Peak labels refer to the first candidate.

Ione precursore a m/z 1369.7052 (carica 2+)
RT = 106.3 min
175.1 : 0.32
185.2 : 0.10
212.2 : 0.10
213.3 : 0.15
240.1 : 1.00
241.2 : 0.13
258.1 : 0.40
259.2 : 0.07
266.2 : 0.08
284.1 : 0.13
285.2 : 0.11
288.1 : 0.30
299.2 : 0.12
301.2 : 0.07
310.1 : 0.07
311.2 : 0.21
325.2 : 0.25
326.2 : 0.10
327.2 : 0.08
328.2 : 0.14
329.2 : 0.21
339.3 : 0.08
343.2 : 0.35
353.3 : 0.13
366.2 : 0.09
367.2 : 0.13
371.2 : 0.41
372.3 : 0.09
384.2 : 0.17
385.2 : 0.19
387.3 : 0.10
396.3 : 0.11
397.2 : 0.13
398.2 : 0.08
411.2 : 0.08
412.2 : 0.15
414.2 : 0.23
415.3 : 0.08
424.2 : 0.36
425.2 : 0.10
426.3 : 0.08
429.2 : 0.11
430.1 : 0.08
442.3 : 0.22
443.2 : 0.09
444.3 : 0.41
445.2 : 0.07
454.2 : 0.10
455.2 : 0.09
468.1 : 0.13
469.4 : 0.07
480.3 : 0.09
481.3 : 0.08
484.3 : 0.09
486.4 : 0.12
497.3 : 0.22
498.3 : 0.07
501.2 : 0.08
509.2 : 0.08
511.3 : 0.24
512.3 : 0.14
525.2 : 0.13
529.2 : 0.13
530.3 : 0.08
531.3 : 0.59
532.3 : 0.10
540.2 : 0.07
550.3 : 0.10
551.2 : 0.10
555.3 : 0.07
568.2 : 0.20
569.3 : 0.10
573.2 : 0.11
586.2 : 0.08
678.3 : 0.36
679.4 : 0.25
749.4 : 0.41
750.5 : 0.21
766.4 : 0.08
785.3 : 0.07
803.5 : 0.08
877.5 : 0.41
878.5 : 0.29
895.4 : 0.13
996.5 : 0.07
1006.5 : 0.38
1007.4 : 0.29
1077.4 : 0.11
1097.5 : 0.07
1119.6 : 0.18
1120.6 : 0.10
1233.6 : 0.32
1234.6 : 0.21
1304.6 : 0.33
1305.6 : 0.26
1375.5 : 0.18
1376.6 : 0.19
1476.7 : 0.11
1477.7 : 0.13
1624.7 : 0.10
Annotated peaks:
175.1  y1
240.1  b3-H2O
258.1  b3
288.1  y2
343.2  a4
353.3  b4-H2O
371.2  b4
372.3  b4 13C
387.3  y3
414.2  a5
424.2  b5-H2O
425.2  b5-H2O 13C
442.3  b5
443.2  b5 13C
444.3  y4
445.2  y4 13C
501.2  a6
511.3  b6-H2O
529.2  b6
531.3  y5
532.3  y5 13C
568.2  b7-H2O
569.3  b7-H2O 13C
586.2  b7
678.3  y6
749.4  y7
750.5  y7 13C
766.4  b9-H2O
803.5  y15-H2O++
877.5  y8
878.5  y8 13C
895.4  b10-H2O
996.5  b11-H2O
1006.5  y9
1007.4  y9 13C
1097.5  b12-H2O
1119.6  y10
1120.6  y10 13C
1233.6  y11
1234.6  y11 13C
1304.6  y12
1305.6  y12 13C
1476.7  y14
1477.7  a16
Possible peptides:
1) GTVLASGPTETTFTAANLEQAFSGVLR [very strong]
Monoisotopic mass: 2737.3923 Da | Mass error: +1.3 ppm | Observed mass: 2737.396 Da | Stretches of unproven order: G1-V3, P8-F13, T14-A15

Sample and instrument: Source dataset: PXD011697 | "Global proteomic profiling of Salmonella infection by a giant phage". The biological material was derived from Salmonella phage SPN3US. Conditions of this sample: material: cells; medium: M9CA medium with glucose. Enzyme: trypsin. MS instrument: Orbitrap Fusion Lumos. Expect fragment mass errors of up to 0.5 m/z.